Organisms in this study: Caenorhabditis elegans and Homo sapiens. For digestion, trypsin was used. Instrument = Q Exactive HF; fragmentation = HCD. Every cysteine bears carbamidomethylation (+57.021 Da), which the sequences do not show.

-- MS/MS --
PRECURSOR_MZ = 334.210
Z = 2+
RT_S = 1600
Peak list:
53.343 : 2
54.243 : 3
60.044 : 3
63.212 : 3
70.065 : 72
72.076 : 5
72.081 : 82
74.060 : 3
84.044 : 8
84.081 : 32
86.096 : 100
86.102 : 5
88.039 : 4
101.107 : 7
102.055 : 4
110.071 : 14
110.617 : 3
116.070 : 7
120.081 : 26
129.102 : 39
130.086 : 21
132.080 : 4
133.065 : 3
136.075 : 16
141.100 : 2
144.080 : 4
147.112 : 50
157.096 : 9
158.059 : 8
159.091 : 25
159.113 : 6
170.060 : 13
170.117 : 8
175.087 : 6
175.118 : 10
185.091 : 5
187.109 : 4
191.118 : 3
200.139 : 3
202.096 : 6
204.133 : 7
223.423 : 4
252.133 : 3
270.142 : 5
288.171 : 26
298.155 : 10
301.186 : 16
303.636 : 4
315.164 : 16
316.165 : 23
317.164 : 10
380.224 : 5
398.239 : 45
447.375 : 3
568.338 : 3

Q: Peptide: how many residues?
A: Residue count: 7.

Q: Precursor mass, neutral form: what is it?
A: That works out to 666.405 Da: (m/z − 1.00728) × 2.

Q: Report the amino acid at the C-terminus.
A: Lysine, i.e. K.

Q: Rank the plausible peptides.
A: VGLPPGK
Chance of being right: 0.99

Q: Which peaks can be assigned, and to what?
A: {"y1": 147.112, "y2": 204.133, "y3": 301.186, "y4": 398.239, "y6": 568.338, "b2": 157.096, "y1-NH3": 130.086, "y2-NH3": 187.109, "a2": 129.102, "int(PPG)": 252.133, "immonium P": 70.065, "immonium V": 72.081, "immonium K-NH3": 84.081, "immonium L/I": 86.096, "immonium K": 101.107}

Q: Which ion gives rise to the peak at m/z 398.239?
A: m/z 398.239 = y4; the last 4 residues (PPGK), charge 1+.

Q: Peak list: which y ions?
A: y1, y2, y3, y4 and y6.

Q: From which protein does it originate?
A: Nucleolar and coiled-body phosphoprotein 1 (NOLC1, Q14978, Homo sapiens), residues 112 to 118.

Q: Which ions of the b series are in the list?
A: b2.